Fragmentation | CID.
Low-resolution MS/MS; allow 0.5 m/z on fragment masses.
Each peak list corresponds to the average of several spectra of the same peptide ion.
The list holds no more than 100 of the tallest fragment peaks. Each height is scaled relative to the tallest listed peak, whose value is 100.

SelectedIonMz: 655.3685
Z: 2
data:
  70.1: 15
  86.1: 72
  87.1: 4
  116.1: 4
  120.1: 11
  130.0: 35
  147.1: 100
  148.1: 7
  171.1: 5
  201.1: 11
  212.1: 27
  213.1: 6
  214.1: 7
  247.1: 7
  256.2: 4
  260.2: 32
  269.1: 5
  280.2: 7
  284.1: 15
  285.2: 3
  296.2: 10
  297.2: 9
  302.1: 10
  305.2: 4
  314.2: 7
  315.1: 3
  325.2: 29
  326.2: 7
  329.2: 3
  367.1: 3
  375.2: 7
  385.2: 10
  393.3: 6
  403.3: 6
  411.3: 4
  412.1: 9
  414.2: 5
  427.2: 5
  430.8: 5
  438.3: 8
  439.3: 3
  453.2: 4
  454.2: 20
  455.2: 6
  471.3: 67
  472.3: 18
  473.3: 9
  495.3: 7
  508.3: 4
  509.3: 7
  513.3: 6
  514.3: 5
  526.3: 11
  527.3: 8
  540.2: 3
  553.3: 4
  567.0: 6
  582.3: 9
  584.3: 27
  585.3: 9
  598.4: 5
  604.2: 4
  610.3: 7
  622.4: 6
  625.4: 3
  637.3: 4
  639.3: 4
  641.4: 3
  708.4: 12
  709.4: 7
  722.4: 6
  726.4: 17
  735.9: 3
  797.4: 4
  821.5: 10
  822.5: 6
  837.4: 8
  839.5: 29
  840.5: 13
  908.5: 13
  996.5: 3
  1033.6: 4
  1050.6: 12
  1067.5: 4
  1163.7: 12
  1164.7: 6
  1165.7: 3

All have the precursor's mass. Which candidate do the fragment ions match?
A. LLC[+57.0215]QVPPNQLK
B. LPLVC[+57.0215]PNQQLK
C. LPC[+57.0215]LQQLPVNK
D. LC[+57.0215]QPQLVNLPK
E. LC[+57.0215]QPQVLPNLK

The answer is E.

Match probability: 98%
Assigned peaks:
147.1  y1
471.3  y4
130.0  y1-NH3
260.2  y2
839.5  b7
584.3  y5
454.2  y4-NH3
472.3  y4+i
726.4  b6
70.1  imm. P
908.5  y8
840.5  b7+i
1050.6  b9
708.4  b6-H2O
1163.7  b10
821.5  b7-H2O
385.2  b3-NH3
585.3  y5+i
610.3  b5-NH3
1164.7  b10+i
455.2  y4-NH3+i
1033.6  b9-NH3
453.2  y4-H2O
256.2  b2-H2O